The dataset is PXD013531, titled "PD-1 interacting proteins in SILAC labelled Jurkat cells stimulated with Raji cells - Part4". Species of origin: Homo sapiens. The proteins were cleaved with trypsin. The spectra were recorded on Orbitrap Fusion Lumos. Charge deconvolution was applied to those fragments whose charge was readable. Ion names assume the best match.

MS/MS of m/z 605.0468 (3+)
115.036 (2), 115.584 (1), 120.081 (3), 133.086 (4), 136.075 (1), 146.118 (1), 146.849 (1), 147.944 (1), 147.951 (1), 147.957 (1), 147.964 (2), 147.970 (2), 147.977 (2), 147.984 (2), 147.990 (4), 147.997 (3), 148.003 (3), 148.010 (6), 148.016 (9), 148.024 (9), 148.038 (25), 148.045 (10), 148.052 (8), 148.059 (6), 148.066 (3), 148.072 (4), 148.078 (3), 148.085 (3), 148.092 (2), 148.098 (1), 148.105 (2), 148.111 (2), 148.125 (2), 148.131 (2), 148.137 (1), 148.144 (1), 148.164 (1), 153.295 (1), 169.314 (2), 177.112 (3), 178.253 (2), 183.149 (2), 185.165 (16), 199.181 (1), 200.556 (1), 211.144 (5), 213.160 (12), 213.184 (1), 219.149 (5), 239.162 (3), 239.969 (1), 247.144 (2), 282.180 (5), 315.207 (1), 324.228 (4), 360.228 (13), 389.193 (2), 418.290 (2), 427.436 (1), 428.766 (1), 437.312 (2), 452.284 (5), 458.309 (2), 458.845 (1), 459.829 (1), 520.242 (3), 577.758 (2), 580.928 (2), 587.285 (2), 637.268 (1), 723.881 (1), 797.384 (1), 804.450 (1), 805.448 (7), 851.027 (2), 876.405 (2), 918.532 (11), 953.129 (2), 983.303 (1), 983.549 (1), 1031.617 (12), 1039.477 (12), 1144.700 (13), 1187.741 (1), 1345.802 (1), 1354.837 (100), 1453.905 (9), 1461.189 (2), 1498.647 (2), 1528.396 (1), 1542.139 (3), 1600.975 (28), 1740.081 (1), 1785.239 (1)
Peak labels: y2 +PR[Label:13C(6)15N(4)] = 282.18; y3 +K[Label:13C(6)15N(2)] = 418.29; y6 +C[Carbamidomethyl]NI = 805.45; y7 +L = 918.53; y8 +L = 1031.62; y9 +L = 1144.70; y11 +PL = 1354.84; y12 +V = 1453.91; y13 +F = 1600.98; b2 +LV = 213.16; b3 +F = 360.23; a2 = 185.17; int(PL-CO) = 183.15; int(PL) = 211.14; int(VF-CO) = 219.15; int(VF) = 247.14; int(PLL) = 324.23; int(PLLL) = 437.31; imm F = 120.08
Peptide: LVFVPLLLLC[Carbamidomethyl]NIK[Label:13C(6)15N(2)]PR[Label:13C(6)15N(4)]
Confidence in the match: 0.99
Modified residues: carbamidomethylation on C10, a heavy SILAC label on K13 and a heavy SILAC label on R15 | Formula: C74[13C]12H147N15[15N]6O18S | Calculated monoisotopic mass: 1812.1178 Da | Share of listed intensity explained: 54% | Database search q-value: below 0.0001 | Protein: Equilibrative nucleoside transporter 1 (SLC29A1, Q99808) | Precursor neutral mass: 1812.119 Da | Order taken from the database: L1-V2, P5-L6, C10-I12, P14-R15